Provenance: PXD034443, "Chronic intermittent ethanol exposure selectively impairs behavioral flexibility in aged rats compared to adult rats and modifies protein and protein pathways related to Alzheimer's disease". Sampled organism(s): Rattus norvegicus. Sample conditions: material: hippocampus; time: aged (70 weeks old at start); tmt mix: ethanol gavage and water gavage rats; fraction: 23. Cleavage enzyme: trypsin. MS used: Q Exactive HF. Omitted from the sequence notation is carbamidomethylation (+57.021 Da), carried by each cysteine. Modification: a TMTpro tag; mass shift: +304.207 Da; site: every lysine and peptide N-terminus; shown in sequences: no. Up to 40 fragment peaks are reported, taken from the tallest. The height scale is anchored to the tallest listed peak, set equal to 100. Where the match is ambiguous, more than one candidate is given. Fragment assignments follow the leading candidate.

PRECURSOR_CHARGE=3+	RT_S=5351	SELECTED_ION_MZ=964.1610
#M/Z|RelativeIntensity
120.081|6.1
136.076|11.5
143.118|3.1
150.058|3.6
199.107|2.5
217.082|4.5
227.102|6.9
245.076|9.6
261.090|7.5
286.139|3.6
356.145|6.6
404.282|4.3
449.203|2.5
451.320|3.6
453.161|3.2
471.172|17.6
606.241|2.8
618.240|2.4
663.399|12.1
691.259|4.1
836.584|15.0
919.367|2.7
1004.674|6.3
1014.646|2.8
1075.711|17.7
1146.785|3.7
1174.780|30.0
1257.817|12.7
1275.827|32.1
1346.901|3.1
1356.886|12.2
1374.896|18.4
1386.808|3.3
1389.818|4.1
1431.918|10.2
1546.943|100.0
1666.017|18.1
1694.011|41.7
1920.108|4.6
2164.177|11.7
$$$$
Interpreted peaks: y1 (150.058) | b1 (404.282) | b2 (836.584) | b4 (1004.674) | b5 (1075.711) | b6 (1174.780) | b7 (1275.827) | b8 (1374.896) | b9 (1431.918) | b10 (1546.943) | b11 (1694.011) | b13 (1920.108) | b15 (2164.177) | y2-H2O (261.090) | b7-H2O (1257.817) | b8-H2O (1356.886) | a6 (1146.785) | a8 (1346.901) | a11 (1666.017) | internal-PE-CO (199.107) | internal-ED-CO (217.082) | internal-PE (227.102) | internal-ED (245.076) | internal-GLD (286.139) | internal-PEE (356.145) | internal-DYGL (449.203) | internal-PEED (471.172) | internal-PEEDYG (691.259) | imm. F (120.081) | imm. Y (136.076)
Call: VKPAAVTVGDFPEEDYGLDEM [near certain]
Theoretical neutral mass: 2889.4603 Da
Intensity explained: 91%
Bond coverage: 13 of 20
Residues whose order the peaks leave open: P3-A4, P12-E13, E14-D15, Y16-E20